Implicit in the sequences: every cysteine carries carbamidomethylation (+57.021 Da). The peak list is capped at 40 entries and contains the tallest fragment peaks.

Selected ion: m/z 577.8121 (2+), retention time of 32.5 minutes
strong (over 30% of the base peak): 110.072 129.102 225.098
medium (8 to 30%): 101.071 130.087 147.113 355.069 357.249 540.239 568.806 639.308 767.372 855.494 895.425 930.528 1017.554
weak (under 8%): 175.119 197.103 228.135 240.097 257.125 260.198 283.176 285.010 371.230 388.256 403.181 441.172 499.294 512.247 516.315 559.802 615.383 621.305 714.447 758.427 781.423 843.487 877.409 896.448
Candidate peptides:
1) HSSEVVQQIK - 99%
PTMs: none
Elemental formula: C49H83N15O17
Calculated mass: 1153.6091 Da
Mass error: +0.4 ppm
Backbone bonds with an ion: 9 of 9
Neutral mass: 1153.610 Da
Peak assignments: y1 147.113 | y2 260.198 | y3 388.256 | y4 516.315 | y5 615.383 | y6 714.447 | y7 843.487 | y8 930.528 | y9 1017.554 | b2 225.098 | b4 441.172 | b5 540.239 | b6 639.308 | b7 767.372 | b8 895.425 | y1-18 129.102 | y1-17 130.087 | y3-17 371.230 | y4-17 499.294 | b6-18 621.305 | b8-18 877.409 | a2 197.103 | a5 512.247 | precursor-18(2+) 568.806 | VQ internal 228.135 | QQ internal 257.125 | SSEV internal 403.181 | immonium Q 101.071 | immonium H 110.072

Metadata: The digest was prepared with trypsin. Instrument of acquisition: Q Exactive.